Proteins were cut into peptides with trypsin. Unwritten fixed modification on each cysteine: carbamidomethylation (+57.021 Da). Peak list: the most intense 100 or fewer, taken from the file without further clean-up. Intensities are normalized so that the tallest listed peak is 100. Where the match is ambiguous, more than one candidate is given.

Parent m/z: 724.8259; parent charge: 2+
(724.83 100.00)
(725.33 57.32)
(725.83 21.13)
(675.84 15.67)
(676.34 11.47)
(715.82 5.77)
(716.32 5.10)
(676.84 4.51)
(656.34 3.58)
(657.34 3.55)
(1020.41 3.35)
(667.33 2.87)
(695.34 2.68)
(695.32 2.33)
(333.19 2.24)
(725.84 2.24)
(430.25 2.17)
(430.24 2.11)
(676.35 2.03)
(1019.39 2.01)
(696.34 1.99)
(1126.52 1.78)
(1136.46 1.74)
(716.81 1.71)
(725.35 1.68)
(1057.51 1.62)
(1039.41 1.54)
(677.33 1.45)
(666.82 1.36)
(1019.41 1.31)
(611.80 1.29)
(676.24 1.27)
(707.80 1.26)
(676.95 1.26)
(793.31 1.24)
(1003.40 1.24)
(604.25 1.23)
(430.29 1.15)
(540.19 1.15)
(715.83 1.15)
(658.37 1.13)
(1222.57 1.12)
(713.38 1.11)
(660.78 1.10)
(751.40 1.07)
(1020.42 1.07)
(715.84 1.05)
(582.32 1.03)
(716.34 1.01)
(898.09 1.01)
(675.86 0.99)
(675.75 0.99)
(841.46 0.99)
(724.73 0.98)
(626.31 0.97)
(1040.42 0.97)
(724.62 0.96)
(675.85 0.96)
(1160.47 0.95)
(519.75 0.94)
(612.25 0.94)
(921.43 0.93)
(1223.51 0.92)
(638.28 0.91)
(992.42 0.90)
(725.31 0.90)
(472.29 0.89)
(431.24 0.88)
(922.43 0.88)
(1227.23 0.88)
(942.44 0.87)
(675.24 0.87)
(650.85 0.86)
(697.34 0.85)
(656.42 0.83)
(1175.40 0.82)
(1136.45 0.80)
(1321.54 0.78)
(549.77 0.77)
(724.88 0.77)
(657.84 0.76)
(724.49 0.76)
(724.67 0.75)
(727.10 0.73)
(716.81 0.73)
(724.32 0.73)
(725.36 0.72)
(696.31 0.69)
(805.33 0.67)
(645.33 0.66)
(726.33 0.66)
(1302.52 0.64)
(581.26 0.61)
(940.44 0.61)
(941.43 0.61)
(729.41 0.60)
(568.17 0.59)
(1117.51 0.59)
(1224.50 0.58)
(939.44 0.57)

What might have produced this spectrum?
KPSPSES[Phospho]PEPWK
Reliability: firm

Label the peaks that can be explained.
333.19 [y(2)], 430.25 [y(3)], 656.34 [y(5)], 1039.41 [y(8)], 1136.46 [y(9)], 1223.51 [y(10)], 612.25 [y(10)²⁺], 660.78 [y(11)²⁺], 626.31 [b(6)], 793.31 [b(7)], 1019.41 [b(9)], 1302.52 [b(11)], 805.33 [y(6)-H2O], 941.43 [y(8)-H3PO4], 519.75 [y(9)-H3PO4²⁺], 1222.57 [y(11)-H3PO4], 611.80 [y(11)-H3PO4²⁺], 695.34 [b(7)-H3PO4], 921.43 [b(9)-H3PO4], 675.84 [parent-H3PO4²⁺], 715.82 [parent-H2O²⁺], 724.83 [parent²⁺], 696.34 [b(7)-H3PO4 iso1], 697.34 [b(7)-H3PO4 iso2], 716.32 [parent-H2O²⁺ iso1], 725.33 [parent²⁺ iso1], 725.83 [parent²⁺ iso2], 726.33 [parent²⁺ iso3], 1020.42 [b(9) iso1], 1040.42 [y(8) iso1]

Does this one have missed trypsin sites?
No site was missed.

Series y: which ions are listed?
y2, y3, y5, y8, y9, y10 and y11.